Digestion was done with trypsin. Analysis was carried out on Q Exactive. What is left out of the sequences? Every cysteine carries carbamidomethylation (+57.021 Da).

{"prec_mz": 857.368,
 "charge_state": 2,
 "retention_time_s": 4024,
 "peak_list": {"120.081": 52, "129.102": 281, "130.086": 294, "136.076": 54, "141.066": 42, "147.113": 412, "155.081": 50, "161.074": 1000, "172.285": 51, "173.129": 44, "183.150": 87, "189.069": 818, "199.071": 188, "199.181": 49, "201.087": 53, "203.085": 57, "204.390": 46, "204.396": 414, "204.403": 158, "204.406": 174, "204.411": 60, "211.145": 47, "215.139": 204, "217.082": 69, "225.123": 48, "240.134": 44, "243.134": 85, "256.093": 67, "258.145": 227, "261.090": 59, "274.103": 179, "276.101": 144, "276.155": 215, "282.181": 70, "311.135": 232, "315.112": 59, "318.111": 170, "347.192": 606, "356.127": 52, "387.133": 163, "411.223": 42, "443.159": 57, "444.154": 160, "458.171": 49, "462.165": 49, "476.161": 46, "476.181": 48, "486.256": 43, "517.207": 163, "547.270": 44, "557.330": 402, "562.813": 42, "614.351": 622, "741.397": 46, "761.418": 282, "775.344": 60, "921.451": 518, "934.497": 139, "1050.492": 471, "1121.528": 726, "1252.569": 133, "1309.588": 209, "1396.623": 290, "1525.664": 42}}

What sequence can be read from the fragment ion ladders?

The precursor sits at m/z 857.368 with charge 2+, so the neutral mass is 1712.721 Da.

Series: y; read from: C-terminus; start: water plus a proton (19.018):
y1 147.113: +128.095 = K
y2 276.155: +129.042 = E
y3 347.192: +71.037 = A
y5 557.330: +210.138 = a mass that would fit L/I + P
y6 614.351: +57.021 = G
y7 761.418: +147.067 = F
y8 921.451: +160.033 = C(+57.02)
y9 1050.492: +129.041 = E
y10 1121.528: +71.036 = A
y11 1252.569: +131.041 = M
y12 1309.588: +57.019 = G
y13 1396.623: +87.035 = S
y14 1525.664: +129.041 = E
Whole peptide (MH+) minus the last y ion: 188.06 = a mass that would fit G + M, or S + T

b series, N-terminal residue first, counted from a proton (1.007):
b2 189.069: +188.062 = a mass that would fit G + M, or S + T
b3 318.111: +129.042 = E
b5 462.165: +144.054 = a mass that would fit G + S

That gives [gap 188.062]ESGMAECFG[gap 210.138]AEK; these steps do not settle the rest.

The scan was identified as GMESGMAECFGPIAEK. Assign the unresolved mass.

- GM: calculated 188.062, observed 188.062
- PI: calculated 210.137, observed 210.138
Peptide mass: 1712.721 Da (calculated).

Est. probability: 99%
Annotated peaks:
Imm-F: 120.081
y1-H2O+: 129.102
y1-NH3+: 130.086
y1+: 147.113
internal-GP: 155.081
a2+: 161.074
internal-PI-CO: 183.150
b2+: 189.069
internal-ES-H2O: 199.071
internal-AE: 201.087
internal-MA: 203.085
internal-PI: 211.145
internal-ES: 217.082
internal-ESG-H2O: 256.093
y2-H2O+: 258.145
internal-ME: 261.090
internal-ESG: 274.103
internal-SGM: 276.101
y2+: 276.155
internal-PIA: 282.181
b3+: 318.111
y3+: 347.192
b4-H2O+: 387.133
internal-PIAE: 411.223
b5-H2O+: 444.154
b5+: 462.165
y5+: 557.330
y6+: 614.351
y7+: 761.418
y8+: 921.451
y9+: 1050.492
y10+: 1121.528
y11+: 1252.569
y12+: 1309.588
y13+: 1396.623
y14+: 1525.664